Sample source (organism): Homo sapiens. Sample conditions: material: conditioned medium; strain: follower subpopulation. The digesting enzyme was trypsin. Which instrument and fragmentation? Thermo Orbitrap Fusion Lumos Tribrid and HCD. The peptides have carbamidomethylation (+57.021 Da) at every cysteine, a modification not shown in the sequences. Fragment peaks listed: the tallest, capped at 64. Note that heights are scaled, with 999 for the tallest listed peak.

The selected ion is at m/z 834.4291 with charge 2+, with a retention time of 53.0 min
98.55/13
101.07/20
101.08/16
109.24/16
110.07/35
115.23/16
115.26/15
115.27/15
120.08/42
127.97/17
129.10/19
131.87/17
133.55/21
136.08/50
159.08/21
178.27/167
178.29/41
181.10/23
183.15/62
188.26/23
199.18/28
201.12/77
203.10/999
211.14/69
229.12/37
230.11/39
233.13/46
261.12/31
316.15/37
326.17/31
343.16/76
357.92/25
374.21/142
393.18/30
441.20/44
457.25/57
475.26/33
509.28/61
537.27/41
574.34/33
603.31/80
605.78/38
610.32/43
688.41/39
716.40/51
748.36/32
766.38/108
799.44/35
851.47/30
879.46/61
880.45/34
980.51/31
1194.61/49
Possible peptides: {"YPLYTQITVDIGTPS": 0.99}
Modifications: none
Formula: C77H118N16O25
Precursor error: -1.1 ppm
Intensity explained: 70%
Bonds covered: 8 of 14
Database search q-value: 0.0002
Protein: Beta-1,4-galactosyltransferase 1 (B4GALT1, P15291)
Residues: 384-398
Neutral mass: 1666.844 Da
Stretches of unproven order: Y1-P2, T5-Q6, V9-D10, I11-T13, P14-S15
Assignments:
ion	m/z
y2	203.10
b3	374.21
b6	766.38
internal-PLYTQ	603.31
internal-TV	201.12
y4-H2O	343.16
internal-PL	211.14
internal-PL-CO	183.15
b7	879.46
internal-PLYTQI	716.40
imm Y	136.08
b10	1194.61
a2	233.13
b4	537.27
internal-TQ	230.11
internal-TVD	316.15
internal-DI	229.12
internal-PLYT	475.26
b6-H2O	748.36
b8	980.51
b2	261.12
a7	851.47
internal-YTQ	393.18
internal-GT	159.08
imm Q	101.07